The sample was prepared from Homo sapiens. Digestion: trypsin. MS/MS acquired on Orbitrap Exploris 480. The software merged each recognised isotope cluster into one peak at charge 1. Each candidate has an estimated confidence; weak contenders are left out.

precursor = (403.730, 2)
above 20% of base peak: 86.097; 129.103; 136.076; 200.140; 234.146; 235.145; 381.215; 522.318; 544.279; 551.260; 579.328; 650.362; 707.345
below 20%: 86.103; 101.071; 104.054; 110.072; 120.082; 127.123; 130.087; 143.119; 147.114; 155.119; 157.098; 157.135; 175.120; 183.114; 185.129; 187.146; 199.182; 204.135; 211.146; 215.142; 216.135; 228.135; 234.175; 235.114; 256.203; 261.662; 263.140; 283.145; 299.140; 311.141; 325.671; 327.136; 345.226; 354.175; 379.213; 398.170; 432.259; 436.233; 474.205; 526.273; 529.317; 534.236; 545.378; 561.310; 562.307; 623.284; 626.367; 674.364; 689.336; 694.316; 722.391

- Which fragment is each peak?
  175.120 [y1+], 345.226 [y3+], 432.259 [y4+], 579.328 [y5+], 650.362 [y6+], 157.098 [b1+], 228.135 [b2+], 561.310 [b5+], 562.307 [y5-NH3+], 129.103 [a1+], 200.140 [a2+], 120.082 [imm. F]

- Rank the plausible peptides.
  * [Carbamidomethyl]-VAFSVAR	85%

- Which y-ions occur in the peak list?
  y1, y3, y4, y5 and y6.

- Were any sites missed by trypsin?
  No, none.

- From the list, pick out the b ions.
  b1, b2 and b5.